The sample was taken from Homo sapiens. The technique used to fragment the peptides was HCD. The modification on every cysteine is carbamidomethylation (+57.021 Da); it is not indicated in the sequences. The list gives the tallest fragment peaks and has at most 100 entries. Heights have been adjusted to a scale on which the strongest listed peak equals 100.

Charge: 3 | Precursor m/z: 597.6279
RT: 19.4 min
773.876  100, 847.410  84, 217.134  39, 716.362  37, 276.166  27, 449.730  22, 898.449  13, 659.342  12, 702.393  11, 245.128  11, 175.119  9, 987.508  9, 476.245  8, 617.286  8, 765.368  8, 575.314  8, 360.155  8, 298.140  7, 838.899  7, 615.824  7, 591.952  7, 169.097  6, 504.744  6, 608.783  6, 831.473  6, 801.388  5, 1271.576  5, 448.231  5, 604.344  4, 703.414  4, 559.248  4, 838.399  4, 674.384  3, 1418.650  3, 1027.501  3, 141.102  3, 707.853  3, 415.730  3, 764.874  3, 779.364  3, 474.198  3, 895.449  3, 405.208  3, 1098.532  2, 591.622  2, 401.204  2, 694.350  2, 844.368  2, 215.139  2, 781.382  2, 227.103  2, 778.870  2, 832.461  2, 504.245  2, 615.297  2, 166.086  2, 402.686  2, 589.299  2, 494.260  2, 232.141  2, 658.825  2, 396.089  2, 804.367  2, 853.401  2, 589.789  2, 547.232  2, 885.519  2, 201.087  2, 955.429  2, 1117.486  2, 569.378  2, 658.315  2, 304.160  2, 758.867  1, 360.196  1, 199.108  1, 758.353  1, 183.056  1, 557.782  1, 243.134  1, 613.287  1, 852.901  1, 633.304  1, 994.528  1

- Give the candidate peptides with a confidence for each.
  - PFDNSSRPSQ[Deamidated]VVAETR [0.99]

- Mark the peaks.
  175.119 (y1+), 201.087 (int(AE)), 217.134 (a2+), 245.128 (b2+), 276.166 (y2+), 360.155 (b3+), 401.204 (int(VAET)), 402.686 (b7++), 405.208 (y3+), 474.198 (b4+), 476.245 (y4+), 494.260 (y9++), 559.248 (b10++), 575.314 (y5+), 591.622 (precursor-H2O+++), 591.952 (precursor-NH3+++), 608.783 (b11++), 615.824 (y11++), 658.315 (b12++), 659.342 (y12++), 674.384 (y6+), 707.853 (y13-NH3++), 716.362 (y13++), 758.353 (b14++), 764.874 (y14-H2O++), 765.368 (y14-NH3++), 773.876 (y14++), 804.367 (b7+), 838.399 (y15-H2O++), 838.899 (y15-NH3++), 847.410 (y15++), 987.508 (y9+), 1117.486 (b10+)

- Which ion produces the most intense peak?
  The signal at m/z 773.876 corresponds to y14++, namely the last 14 residues (DNSSRPSQVVAETR), charge 2+.

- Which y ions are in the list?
  y1, y2, y3, y4, y5, y6, y9, y11, y12, y13, y14 and y15.

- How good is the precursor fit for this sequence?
  Calculation gives m/z 597.6271, hence an error of +1.3 ppm.

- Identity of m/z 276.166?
  Ion y2+ is the peak at m/z 276.166: the last 2 residues (TR), charge 1+.